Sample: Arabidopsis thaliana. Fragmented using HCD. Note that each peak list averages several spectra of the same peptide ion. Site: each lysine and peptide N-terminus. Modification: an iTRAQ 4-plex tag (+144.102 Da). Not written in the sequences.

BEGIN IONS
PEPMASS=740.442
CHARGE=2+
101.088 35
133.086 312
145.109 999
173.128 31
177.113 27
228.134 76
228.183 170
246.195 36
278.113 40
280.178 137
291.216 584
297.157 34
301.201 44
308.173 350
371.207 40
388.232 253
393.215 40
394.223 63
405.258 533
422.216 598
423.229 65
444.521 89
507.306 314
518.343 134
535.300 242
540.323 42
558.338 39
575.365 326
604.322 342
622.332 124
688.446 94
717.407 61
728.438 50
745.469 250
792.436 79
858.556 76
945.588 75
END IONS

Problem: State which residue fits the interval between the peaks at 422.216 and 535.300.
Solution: For a gap of 113.084, the match is leucine or isoleucine (L/I), with residue mass 113.084.

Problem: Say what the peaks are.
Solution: 291.22 (y1) | 405.26 (y2) | 518.34 (y3) | 575.37 (y4) | 688.45 (y5) | 745.47 (y6) | 858.56 (y7) | 945.59 (y8) | 308.17 (b1) | 422.22 (b2) | 535.30 (b3) | 622.33 (b4) | 792.44 (b6) | 388.23 (y2-NH3) | 558.34 (y4-NH3) | 728.44 (y6-NH3) | 604.32 (b4-H2O) | 717.41 (b5-H2O) | 280.18 (a1) | 394.22 (a2) | 507.31 (a3) | 228.13 (internal-NL) | 145.11 (whole tag)

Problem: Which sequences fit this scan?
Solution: YNLSLGLGLNK
Confidence: 99%

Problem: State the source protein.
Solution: Serine--glyoxylate aminotransferase (AGT1, Q56YA5), residues 330 to 340.

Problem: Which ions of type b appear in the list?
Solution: b1, b2, b3, b4 and b6.